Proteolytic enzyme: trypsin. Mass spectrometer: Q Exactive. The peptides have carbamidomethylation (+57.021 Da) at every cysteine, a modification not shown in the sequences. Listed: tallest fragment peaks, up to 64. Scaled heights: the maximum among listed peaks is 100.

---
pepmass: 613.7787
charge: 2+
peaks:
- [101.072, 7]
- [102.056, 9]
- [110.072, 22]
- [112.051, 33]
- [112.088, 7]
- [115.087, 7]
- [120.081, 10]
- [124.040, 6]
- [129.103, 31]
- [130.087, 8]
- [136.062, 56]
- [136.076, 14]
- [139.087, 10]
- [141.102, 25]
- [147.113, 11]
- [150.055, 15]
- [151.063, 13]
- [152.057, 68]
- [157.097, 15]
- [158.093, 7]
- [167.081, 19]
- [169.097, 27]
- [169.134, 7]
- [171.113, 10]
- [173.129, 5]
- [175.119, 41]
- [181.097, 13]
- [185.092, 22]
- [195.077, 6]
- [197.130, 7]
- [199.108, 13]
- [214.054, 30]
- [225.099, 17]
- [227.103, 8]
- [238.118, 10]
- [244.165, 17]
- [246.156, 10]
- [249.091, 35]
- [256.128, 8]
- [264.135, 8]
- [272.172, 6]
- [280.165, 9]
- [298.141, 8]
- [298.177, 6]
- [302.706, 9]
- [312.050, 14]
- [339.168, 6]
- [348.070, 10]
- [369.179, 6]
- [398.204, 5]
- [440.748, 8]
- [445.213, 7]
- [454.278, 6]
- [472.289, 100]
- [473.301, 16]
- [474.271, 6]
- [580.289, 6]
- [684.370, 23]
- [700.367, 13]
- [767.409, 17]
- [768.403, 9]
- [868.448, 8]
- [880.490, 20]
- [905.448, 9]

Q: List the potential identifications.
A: TM(ox)LT(ph)PDPTVR, probability 0.99

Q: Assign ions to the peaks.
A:
175.119  y1
472.289  y4
684.370  y6
249.091  b2
158.093  y1-NH3
454.278  y4-H2O
767.409  y7-H3PO4
880.490  y8-H3PO4
440.748  y8-H3PO4++
185.092  b2-CH4SO
298.177  b3-CH4SO
445.213  b4-H3PO4
112.088  imm. R-NH3

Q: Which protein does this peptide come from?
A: C6 finger domain-containing protein (NCU01243, Q7S783), residues 304 to 313.

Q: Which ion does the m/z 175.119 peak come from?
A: The ion at m/z 175.119 is y1, corresponding to the last residue (R), charge 1+.

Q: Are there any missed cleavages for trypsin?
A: No missed sites.

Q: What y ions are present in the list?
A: y1, y4 and y6.